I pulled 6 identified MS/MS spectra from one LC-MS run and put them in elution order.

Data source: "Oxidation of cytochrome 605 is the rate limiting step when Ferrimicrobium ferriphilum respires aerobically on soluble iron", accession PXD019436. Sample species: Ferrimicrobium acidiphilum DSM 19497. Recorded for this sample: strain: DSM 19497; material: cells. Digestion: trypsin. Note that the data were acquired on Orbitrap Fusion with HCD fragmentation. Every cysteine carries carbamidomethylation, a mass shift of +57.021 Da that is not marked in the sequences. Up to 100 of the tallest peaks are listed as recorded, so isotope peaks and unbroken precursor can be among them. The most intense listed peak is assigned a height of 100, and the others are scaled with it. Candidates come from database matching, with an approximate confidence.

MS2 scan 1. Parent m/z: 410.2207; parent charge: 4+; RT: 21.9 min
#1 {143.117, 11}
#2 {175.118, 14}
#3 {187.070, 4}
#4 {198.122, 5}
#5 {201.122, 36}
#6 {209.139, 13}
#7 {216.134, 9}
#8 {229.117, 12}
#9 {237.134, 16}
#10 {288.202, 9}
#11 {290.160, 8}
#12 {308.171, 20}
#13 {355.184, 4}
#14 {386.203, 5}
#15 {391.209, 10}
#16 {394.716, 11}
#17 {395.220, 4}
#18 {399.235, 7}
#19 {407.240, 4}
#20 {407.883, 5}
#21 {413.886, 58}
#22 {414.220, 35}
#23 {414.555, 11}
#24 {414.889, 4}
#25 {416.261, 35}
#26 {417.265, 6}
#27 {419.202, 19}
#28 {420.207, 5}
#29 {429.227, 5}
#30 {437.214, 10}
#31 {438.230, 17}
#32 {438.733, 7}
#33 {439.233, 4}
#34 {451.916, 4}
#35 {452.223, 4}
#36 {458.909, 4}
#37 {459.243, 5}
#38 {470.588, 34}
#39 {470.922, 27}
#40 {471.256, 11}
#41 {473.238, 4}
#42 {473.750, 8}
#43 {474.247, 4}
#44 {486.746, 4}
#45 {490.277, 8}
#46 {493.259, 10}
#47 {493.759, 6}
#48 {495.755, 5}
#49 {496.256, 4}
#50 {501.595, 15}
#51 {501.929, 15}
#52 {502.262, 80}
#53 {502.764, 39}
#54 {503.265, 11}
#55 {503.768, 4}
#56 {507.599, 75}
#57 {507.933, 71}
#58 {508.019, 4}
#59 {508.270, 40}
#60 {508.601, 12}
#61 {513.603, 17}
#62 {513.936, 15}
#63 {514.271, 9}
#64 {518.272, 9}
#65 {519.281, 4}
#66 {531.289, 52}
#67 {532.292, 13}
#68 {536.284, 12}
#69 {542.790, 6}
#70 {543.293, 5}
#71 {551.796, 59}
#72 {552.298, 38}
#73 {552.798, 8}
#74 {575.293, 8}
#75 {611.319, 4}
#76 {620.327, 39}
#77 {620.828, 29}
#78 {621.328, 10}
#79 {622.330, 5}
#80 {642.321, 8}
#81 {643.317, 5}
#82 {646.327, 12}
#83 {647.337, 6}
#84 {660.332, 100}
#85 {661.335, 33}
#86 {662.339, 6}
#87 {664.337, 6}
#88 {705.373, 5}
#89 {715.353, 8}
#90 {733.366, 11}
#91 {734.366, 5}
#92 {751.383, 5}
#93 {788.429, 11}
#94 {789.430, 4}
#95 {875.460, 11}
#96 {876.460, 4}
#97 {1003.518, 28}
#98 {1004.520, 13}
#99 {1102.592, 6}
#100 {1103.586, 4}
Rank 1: VEGIHVGASKEDQLR
Probability correct: 0.99
Fragment ions:
175.118 y1
187.070 EG internal
198.122 SK-H2O internal
201.122 a2
209.139 HV-CO internal
216.134 SK internal
229.117 b2
237.134 HV internal
288.202 y2
308.171 GIH internal
386.203 y6-NH3++
394.716 y6++
395.220 y6++ isotope
399.235 y3-NH3
407.240 GIHV internal
413.886 y11+++
414.220 y11+++ isotope
414.555 y11+++ 2nd isotope
414.889 y11+++ 3rd isotope
416.261 y3
417.265 y3 isotope
429.227 y7-H2O++
437.214 EGIH internal
438.230 y7++
438.733 y7++ isotope
439.233 y7++ 2nd isotope
470.588 y13+++
470.922 y13+++ isotope
471.256 y13+++ 2nd isotope
473.750 y8++
493.259 y9-H2O++
493.759 y9-H2O++ isotope
502.262 y9++
502.764 y9++ isotope
503.265 y9++ 2nd isotope
503.768 y9++ 3rd isotope
513.603 y14+++
513.936 y14+++ isotope
514.271 y14+++ 2nd isotope
518.272 b5-H2O
531.289 y4
532.292 y4 isotope
536.284 b5
542.790 y10-H2O++
543.293 y10-H2O++ isotope
551.796 y10++
552.298 y10++ isotope
552.798 y10++ 2nd isotope
611.319 y11-H2O++
620.327 y11++
620.828 y11++ isotope
621.328 y11++ 2nd isotope
642.321 y5-H2O
660.332 y5
661.335 y5 isotope
662.339 y5 2nd isotope
705.373 y13++
788.429 y6
789.430 y6 isotope
875.460 y7
876.460 y7 isotope
1003.518 y9
1004.520 y9 isotope
1102.592 y10
1103.586 y10 isotope

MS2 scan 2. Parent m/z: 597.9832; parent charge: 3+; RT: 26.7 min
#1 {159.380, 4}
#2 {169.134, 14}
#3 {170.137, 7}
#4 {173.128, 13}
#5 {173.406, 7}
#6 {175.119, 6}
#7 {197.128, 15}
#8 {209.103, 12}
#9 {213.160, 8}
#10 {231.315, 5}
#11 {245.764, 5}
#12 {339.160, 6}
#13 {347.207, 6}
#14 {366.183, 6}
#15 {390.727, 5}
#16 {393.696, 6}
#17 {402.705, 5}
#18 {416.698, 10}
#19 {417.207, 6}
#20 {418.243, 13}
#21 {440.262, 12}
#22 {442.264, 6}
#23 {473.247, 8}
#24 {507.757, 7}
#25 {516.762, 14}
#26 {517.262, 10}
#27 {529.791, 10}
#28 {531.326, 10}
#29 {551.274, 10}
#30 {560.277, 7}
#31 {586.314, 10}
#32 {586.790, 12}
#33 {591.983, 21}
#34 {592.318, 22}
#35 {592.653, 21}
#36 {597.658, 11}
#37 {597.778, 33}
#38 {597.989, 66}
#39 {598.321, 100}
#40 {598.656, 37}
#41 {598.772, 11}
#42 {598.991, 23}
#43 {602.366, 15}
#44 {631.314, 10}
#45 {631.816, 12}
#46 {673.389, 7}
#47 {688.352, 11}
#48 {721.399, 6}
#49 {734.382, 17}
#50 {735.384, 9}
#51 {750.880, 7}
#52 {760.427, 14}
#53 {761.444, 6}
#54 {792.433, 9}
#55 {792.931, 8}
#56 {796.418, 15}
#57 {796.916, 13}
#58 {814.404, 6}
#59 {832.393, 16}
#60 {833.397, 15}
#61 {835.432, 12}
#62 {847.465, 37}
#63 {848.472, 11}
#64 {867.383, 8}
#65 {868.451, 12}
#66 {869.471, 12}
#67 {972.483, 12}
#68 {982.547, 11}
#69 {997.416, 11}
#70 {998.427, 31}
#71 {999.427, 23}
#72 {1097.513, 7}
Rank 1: SIDHIEHLSSAALATAR
Probability correct: 0.99
Fragment ions:
173.128 a2
175.119 y1
339.160 b6-H2O++
347.207 y3
416.698 b7++
418.243 y4
473.247 b8++
507.757 b9-H2O++
516.762 b9++
517.262 b9++ isotope
531.326 y5
551.274 b10-H2O++
560.277 b10++
586.790 b11-H2O++
591.983 prec-H2O+++
592.318 prec-H2O+++ isotope
592.653 prec-H2O+++ 2nd isotope
597.989 prec+++
598.321 prec+++ isotope
598.656 prec+++ 2nd isotope
598.991 prec+++ 3rd isotope
602.366 y6
631.314 b12++
631.816 b12++ isotope
673.389 y7
760.427 y8
796.418 y15++
796.916 y15++ isotope
832.393 b7
833.397 b7 isotope
847.465 y9
848.472 y9 isotope

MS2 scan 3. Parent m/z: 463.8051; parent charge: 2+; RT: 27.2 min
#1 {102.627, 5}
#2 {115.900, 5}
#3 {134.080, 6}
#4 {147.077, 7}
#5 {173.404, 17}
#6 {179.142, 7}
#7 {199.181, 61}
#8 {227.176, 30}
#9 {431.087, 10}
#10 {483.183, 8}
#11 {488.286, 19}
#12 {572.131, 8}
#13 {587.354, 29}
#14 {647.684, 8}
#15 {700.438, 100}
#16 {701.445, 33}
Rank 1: LILVNGVAK
Probability correct: 0.90
Fragment ions:
199.181 a2
227.176 b2
488.286 y5
587.354 y6
700.438 y7
701.445 y7 isotope

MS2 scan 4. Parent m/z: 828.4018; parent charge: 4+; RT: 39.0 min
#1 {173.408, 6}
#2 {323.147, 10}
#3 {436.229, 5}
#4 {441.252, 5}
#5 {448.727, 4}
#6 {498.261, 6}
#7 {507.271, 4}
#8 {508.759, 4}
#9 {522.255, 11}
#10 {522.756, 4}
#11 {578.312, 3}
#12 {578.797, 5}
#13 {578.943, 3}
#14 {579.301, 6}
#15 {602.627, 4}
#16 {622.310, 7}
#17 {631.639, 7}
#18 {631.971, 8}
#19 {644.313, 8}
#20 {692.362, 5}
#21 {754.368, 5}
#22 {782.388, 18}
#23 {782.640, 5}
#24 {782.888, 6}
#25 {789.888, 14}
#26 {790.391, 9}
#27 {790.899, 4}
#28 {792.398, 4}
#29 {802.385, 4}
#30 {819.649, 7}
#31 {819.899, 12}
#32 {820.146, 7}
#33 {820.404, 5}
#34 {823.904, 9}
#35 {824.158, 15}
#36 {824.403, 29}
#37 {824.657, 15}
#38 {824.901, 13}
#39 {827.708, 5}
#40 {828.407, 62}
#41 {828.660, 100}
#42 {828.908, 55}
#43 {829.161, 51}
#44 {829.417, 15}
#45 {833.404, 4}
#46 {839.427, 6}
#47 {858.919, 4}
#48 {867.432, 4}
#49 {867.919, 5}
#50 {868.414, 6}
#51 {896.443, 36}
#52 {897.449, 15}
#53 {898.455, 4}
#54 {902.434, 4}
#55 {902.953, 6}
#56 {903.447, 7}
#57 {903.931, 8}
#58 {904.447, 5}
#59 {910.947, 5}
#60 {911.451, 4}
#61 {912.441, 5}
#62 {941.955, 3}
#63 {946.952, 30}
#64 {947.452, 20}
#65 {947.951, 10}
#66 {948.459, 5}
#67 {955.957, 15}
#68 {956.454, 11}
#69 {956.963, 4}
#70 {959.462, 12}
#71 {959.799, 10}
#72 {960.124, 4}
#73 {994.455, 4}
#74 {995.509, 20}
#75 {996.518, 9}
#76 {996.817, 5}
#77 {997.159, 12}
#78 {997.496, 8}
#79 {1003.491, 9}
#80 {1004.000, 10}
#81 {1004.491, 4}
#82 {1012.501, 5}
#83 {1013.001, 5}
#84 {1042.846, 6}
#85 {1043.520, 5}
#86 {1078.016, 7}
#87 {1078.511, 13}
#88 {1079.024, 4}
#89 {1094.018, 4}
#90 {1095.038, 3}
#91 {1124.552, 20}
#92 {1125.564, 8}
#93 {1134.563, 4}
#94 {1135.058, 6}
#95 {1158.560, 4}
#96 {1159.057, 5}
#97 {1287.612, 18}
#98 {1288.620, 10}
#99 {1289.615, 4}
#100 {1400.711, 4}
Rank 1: ANHLADGIGGHLSTYASSASLYEVGFNHFFK
Probability correct: 0.99
Fragment ions:
323.147 b3
436.229 b4
441.252 y3
448.727 y7++
498.261 y8++
507.271 b5
522.255 b11++
522.756 b11++ isotope
578.312 y4
578.797 b12++
579.301 b12++ isotope
622.310 b13++
644.313 y10++
692.362 y5
754.368 b15++
789.888 b16++
790.391 b16++ isotope
790.899 b16++ 2nd isotope
792.398 b8
802.385 y21+++
823.904 prec-H2O++++
824.158 prec-NH3++++
824.403 b17-H2O++
824.901 b17-H2O++ isotope
828.407 prec++++
828.660 prec++++ isotope
828.908 prec++++ 2nd isotope
829.161 prec++++ 3rd isotope
833.404 b17++
839.427 y6
867.919 b18-H2O++
868.414 b18-NH3++
896.443 y7
897.449 y7 isotope
898.455 y7 2nd isotope
902.434 y16++
903.931 b19-NH3++
912.441 b19++
946.952 b20-H2O++
947.452 b20-H2O++ isotope
947.951 b20-H2O++ 2nd isotope
948.459 b20-H2O++ 3rd isotope
955.957 b20++
956.454 b20++ isotope
956.963 b20++ 2nd isotope
995.509 y8
996.518 y8 isotope
996.817 y28+++
997.159 y28+++ isotope
997.496 y28+++ 2nd isotope
1003.491 b21-H2O++
1004.000 b21-H2O++ isotope
1012.501 b21++
1013.001 b21++ isotope
1043.520 b11
1078.016 y19++
1078.511 y19++ isotope
1094.018 b22++
1124.552 y9
1125.564 y9 isotope
1134.563 y20++
1135.058 y20++ isotope
1158.560 b23++
1159.057 b23++ isotope
1287.612 y10
1288.620 y10 isotope
1289.615 y10 2nd isotope
1400.711 y11

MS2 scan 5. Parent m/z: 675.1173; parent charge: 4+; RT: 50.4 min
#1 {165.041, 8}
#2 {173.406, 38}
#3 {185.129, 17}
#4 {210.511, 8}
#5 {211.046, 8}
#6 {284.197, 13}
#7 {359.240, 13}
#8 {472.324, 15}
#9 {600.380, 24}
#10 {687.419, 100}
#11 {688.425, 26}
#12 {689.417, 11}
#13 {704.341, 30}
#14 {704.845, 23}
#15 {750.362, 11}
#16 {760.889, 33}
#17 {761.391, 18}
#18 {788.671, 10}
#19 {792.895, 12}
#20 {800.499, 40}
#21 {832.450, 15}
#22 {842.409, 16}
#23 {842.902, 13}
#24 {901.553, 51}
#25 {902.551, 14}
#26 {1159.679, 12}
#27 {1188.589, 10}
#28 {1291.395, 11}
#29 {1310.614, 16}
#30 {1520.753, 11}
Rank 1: IAVVEGEPDRDEPIYLTISQLIAR
Probability correct: 0.99
Fragment ions:
185.129 b2
284.197 b3
359.240 y3
472.324 y4
600.380 y5
687.419 y6
688.425 y6 isotope
704.341 b13++
704.845 b13++ isotope
760.889 b14++
761.391 b14++ isotope
800.499 y7
842.409 b15++
901.553 y8
902.551 y8 isotope
1159.679 y10-H2O
1310.614 b12
1520.753 b14

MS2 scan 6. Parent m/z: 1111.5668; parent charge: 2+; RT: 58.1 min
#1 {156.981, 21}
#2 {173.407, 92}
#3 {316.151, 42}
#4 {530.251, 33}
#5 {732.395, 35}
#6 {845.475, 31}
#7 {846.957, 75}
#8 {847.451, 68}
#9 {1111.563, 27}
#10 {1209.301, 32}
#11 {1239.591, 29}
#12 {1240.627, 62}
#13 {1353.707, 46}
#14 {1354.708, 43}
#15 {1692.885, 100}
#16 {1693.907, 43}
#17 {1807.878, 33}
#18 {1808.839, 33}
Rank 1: SIDVDPLELTM[+15.9949]FLAQVATDK
Probability correct: 0.90
Fragment ions:
316.151 b3
530.251 b5
732.395 y7
845.475 y8
846.957 y15++
1111.563 prec++
1240.627 y11
1353.707 y12
1354.708 y12 isotope
1692.885 y15